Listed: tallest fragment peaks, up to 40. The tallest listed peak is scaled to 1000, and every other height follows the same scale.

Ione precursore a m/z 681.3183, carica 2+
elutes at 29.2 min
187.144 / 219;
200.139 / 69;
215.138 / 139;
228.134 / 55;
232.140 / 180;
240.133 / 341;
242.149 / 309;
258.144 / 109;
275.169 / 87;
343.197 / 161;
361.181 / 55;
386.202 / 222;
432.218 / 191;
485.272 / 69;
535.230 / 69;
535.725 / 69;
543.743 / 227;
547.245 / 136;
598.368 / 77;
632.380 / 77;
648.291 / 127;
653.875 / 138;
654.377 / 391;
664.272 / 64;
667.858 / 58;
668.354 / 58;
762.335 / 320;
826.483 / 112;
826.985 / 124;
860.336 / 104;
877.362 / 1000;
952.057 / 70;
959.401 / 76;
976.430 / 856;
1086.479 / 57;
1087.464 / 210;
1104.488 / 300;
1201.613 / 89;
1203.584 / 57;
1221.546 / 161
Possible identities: {"[Carbamyl]-TIQVDNTDAEGR": 0.99}
Mods: carbamylation on the N-terminus
Precursor error: +0.1 ppm
Cleavages seen: 9 of 11
Assignments: 232.140 (y2); 361.181 (y3); 432.218 (y4); 547.245 (y5); 648.291 (y6); 762.335 (y7); 877.362 (y8); 976.430 (y9); 1104.488 (y10); 258.144 (b2); 386.202 (b3); 485.272 (b4); 860.336 (y8-NH3); 959.401 (y9-NH3); 1086.479 (y10-H2O); 1087.464 (y10-NH3); 543.743 (y10-H2O^2); 240.133 (b2-H2O); 200.139 (int(QV-CO)); 228.134 (int(QV)); 242.149 (int(IQ))

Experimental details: Source organism: Homo sapiens. Conditions of this sample: strain: BT-474; material: cultured breast cancer cells; extract: full proteome, hydrophilic strong anion exchange fractionation; fraction: 12. The sample was digested using trypsin. Ion dissociation was performed by HCD.